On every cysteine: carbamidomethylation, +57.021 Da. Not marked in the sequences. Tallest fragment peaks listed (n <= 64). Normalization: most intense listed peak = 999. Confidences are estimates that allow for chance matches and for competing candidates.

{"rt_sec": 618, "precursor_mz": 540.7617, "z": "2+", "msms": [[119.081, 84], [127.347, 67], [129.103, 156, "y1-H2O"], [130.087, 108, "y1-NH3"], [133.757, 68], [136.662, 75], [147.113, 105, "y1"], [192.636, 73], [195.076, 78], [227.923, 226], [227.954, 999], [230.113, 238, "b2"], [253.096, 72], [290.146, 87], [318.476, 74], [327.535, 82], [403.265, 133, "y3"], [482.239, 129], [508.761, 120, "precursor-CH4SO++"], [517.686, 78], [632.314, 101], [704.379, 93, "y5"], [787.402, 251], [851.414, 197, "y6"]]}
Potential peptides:
1. TQM(ox)WDKQK, 99%
Mods: oxidation on M3
Chemical formula: C46H73N13O15S
Calculated mass: 1079.5070 Da
Intensity explained: 31%
Cleavages seen: 4 of 7
Precursor neutral mass: 1079.509 Da

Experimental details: The study covers Mus musculus and Heterocephalus glaber. Proteins were cut into peptides with trypsin. Precursors were fragmented using HCD; instrument: Orbitrap Exploris 480.